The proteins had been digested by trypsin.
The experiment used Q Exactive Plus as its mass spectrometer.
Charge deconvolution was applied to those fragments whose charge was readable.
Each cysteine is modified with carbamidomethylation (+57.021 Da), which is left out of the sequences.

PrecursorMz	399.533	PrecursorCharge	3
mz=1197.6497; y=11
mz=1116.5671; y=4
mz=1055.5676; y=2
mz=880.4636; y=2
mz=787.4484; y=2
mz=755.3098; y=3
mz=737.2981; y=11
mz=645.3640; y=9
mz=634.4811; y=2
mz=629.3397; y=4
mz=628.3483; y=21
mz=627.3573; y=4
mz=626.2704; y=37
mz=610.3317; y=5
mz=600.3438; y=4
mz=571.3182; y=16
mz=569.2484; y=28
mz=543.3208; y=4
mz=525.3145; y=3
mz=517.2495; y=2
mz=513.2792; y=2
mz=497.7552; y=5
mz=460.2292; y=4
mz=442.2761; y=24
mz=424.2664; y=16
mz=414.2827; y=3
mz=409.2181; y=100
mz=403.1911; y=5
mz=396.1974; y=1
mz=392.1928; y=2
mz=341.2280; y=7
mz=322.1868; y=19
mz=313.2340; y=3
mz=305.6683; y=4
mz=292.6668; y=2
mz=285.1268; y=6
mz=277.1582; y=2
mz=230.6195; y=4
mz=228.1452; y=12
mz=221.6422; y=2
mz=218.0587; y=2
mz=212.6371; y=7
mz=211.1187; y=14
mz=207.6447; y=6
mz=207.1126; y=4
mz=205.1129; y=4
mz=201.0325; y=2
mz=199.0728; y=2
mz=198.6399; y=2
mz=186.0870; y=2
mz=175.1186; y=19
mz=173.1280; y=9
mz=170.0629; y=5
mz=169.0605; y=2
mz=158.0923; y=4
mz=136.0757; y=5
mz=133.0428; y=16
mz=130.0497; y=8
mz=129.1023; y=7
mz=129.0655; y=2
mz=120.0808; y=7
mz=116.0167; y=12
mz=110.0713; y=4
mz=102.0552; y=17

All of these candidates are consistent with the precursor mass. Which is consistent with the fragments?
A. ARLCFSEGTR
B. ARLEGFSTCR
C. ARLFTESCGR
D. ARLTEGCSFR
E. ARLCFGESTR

Candidate D, ARLTEGCSFR. How many b and y ions does each candidate match? 3 for A, 3 for B, 3 for C, 13 for D and 3 for E.

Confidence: confident
Fragment annotation:
y1+	175.12
y2+	322.19
y3+	409.22
y3++	205.11
y4+	569.25
y4++	285.13
y5+	626.27
y6+	755.31
b2+	228.15
b3+	341.23
b4+	442.28
b4++	221.64
b5+	571.32
y1-NH3+	158.09
y3-NH3+	392.19
y6-H2O+	737.30
b2-NH3+	211.12
b4-H2O+	424.27
b4-H2O++	212.64
b5-H2O++	277.16
b6-H2O+	610.33
b6-H2O++	305.67
a3+	313.23
a4+	414.28
a5+	543.32
GC internal	218.06
Imm-E	102.06
Imm-F	120.08
Imm-C(cam)	133.04